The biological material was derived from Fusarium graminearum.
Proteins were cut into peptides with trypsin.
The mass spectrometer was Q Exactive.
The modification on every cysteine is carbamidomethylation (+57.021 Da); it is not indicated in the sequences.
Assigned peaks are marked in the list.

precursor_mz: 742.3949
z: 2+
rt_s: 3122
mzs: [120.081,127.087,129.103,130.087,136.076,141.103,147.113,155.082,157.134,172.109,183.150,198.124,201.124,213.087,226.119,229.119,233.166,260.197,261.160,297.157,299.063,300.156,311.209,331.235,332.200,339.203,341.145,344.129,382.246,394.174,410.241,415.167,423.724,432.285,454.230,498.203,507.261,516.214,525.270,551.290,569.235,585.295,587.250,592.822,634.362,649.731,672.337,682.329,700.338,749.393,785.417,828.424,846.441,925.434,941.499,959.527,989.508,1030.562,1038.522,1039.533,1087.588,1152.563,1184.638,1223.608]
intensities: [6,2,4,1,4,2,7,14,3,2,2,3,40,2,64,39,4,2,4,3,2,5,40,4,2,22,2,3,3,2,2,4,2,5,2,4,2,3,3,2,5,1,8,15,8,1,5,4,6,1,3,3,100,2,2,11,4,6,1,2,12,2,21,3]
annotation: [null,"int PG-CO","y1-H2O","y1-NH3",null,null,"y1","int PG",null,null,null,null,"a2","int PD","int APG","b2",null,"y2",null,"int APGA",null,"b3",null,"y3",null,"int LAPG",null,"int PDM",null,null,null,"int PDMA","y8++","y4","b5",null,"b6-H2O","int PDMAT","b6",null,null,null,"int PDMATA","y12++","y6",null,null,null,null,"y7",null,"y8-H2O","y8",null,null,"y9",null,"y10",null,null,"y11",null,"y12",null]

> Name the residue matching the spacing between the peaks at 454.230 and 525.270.
The spacing of 71.040 matches alanine (A), whose residue mass is 71.037.

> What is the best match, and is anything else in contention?
DLAPGAIPDMATALK
Match probability: 0.99

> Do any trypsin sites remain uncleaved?
No missed sites.

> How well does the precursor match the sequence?
The theoretical value, m/z 742.3949, yields a relative error of 0.0 ppm.

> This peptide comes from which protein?
PCI domain-containing protein (FUG_LOCUS289731, A0A2H3GEW2, Gibberella zeae), residues 160 to 174.

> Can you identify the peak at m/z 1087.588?
m/z 1087.588 = y11; the last 11 residues (GAIPDMATALK), charge 1+.